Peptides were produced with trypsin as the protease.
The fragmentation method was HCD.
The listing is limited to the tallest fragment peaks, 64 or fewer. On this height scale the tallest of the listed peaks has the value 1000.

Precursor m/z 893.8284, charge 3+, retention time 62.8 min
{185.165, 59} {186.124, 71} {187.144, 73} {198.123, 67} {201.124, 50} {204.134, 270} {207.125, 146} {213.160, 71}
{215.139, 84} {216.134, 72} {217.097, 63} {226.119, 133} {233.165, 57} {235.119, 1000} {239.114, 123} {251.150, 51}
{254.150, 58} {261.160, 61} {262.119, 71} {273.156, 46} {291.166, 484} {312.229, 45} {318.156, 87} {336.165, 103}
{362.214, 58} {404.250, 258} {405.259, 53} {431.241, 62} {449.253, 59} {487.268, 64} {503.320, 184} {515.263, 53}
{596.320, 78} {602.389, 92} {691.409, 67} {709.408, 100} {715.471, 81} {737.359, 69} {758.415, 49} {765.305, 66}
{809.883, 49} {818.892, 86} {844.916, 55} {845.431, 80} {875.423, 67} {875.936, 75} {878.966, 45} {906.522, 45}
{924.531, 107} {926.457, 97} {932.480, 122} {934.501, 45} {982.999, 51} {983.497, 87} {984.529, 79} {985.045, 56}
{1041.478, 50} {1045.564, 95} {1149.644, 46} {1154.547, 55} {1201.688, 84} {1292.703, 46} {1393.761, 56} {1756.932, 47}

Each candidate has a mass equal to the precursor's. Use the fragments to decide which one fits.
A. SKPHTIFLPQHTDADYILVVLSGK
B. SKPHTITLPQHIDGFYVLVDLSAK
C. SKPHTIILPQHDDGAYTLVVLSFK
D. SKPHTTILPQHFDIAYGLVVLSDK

(A)

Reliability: 0.90
Fragment assignments: 291.166 is y3+ | 204.134 is y2+ | 404.250 is y4+ | 503.320 is y5+ | 924.531 is b8+ | 336.165 is internal PHT | 709.408 is internal PHTIFL | 926.457 is b16++ | 602.389 is y6+ | 318.156 is internal PHT-H2O | 983.497 is b17++ isotope | 715.471 is y7+ | 596.320 is internal PHTIF | 216.134 is b2+ | 186.124 is y2-H2O+ | 198.123 is b2-H2O+ | 449.253 is internal PHTI | 1393.761 is y13+ | 844.916 is b15++ | 982.999 is b17++ | 273.156 is y3-H2O+ | 1149.644 is b10+ | 1292.703 is y12+ | 906.522 is b8-H2O+ | 312.229 is internal LVV